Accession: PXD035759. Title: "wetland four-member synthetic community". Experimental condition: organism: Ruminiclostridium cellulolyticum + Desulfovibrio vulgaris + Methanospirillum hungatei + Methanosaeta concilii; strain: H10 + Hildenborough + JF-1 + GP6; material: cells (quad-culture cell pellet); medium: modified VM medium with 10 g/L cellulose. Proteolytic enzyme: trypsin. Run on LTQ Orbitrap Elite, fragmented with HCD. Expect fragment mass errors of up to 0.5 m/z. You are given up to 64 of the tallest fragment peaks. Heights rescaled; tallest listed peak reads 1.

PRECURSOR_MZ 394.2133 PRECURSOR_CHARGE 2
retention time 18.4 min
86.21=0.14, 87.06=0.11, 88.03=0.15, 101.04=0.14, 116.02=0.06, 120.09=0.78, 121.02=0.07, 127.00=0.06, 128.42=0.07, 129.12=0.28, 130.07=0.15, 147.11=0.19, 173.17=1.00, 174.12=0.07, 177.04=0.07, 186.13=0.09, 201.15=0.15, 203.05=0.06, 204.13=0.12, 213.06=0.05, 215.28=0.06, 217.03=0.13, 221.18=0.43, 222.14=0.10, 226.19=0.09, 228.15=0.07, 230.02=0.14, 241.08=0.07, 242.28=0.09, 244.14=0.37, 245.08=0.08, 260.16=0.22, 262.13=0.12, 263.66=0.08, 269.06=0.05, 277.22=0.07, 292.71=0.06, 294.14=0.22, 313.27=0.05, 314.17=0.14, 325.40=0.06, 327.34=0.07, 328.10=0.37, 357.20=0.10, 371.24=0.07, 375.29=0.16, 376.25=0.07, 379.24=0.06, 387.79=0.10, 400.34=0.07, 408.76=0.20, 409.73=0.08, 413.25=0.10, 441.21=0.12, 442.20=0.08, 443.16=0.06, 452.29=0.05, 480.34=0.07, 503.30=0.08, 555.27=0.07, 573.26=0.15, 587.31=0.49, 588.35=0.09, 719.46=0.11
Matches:
1) SLPDDLK [95%]
Chemical formula: C34H58N8O13
Precursor error: -0.4 ppm
Bonds covered: 4 of 6
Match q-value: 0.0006
Neutral mass: 786.412 Da
Annotation: Imm-L/I at 86.21 | y1-H2O at 129.12 | y1 at 147.11 | a2 at 173.17 | b2 at 201.15 | y2-H2O at 242.28 | y2 at 260.16 | y5^2+ at 294.14 | y3-H2O at 357.20 | y3 at 375.29 | b4 at 413.25 | y5 at 587.31 | y5 iso1 at 588.35